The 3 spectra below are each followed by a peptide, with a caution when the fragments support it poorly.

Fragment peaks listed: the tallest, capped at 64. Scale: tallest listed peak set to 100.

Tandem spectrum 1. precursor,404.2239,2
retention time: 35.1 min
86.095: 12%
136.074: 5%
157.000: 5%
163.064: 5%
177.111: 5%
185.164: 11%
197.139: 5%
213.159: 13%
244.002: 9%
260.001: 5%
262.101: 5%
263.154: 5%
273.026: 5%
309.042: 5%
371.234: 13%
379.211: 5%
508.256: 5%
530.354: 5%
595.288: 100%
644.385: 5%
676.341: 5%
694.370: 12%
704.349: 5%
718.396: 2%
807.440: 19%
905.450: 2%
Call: IVSEFGR
Probability: 90%
Modifications: none
Monoisotopic mass: 806.4287 Da
Intensity explained: 63%
Backbone bonds with an ion: 3 of 6
Measured neutral mass: 806.433 Da
Order not fixed by the main ion series: I1-V2, F5-R7
Ion assignments:
L/I immonium 86.095
a2+ 185.164
b2+ 213.159
y3+ 379.211
y4+ 508.256
y5+ 595.288
y6-H2O+ 676.341
precursor+ 807.440

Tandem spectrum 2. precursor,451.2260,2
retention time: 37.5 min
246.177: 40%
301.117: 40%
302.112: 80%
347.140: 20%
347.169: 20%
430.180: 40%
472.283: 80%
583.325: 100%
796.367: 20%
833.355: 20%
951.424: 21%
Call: DWQPEVK
Probability: 70%
Measured neutral mass: 900.437 Da
Ion assignments:
y2+ 246.177
b2+ 302.112
b3+ 430.180
y4+ 472.283
y5-NH3+ 583.325

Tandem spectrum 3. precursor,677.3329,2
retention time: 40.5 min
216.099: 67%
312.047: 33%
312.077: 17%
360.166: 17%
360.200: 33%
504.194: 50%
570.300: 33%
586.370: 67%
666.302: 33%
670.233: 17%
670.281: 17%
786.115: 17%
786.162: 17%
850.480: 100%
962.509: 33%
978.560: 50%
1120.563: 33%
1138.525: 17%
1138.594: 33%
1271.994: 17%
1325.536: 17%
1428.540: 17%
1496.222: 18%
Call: none found
Measured neutral mass: 1352.651 Da

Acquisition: The protease used was trypsin.